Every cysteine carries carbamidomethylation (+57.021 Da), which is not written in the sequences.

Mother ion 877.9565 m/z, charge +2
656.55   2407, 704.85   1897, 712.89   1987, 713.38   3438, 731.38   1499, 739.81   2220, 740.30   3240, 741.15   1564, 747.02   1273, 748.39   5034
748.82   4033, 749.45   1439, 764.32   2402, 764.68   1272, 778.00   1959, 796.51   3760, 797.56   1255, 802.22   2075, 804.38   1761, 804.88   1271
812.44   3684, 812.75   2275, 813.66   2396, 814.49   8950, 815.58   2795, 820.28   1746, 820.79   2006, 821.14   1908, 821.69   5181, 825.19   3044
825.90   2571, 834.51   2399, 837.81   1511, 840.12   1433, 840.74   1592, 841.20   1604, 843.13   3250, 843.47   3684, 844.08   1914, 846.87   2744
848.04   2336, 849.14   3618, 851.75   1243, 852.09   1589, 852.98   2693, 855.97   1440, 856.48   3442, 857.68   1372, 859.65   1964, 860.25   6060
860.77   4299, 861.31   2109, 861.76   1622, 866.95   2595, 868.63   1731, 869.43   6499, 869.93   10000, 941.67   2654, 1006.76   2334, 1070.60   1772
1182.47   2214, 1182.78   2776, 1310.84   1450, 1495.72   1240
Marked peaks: 814.49 y7+, 821.14 y14++, 941.67 b8+, 1182.78 b10+ +QI, 1310.84 b11+ +Q, 1495.72 b13+ +NA, 869.43 parent-H2O++, 869.93 parent-NH3++, 815.58 y7+ M+1
Interpretation: NSEPIREDQIQNAIK, probability 0.99
Matched intensity: 22% | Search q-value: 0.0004 | Neutral mass: 1753.898 Da | Residues the ladder does not order: S2-D8, Q9-I10, N12-A13, I14-K15

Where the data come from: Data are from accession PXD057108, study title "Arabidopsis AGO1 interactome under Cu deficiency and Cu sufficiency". The sample originates from Arabidopsis thaliana. The study searches for proteins interacting with ARGONAUTE 1 (AGO1) in Arabidopsis seedlings grown under copper deficiency or copper sufficiency. Twin-Strep-tagged AGO1 complexes from independent transgenic lines were affinity purified and identified by tandem MS, with a TST-GFP line as a control for nonspecific binding. Protease used: trypsin. Which instrument and fragmentation? Orbitrap Fusion and CID. Fragment tolerance: 0.5 m/z.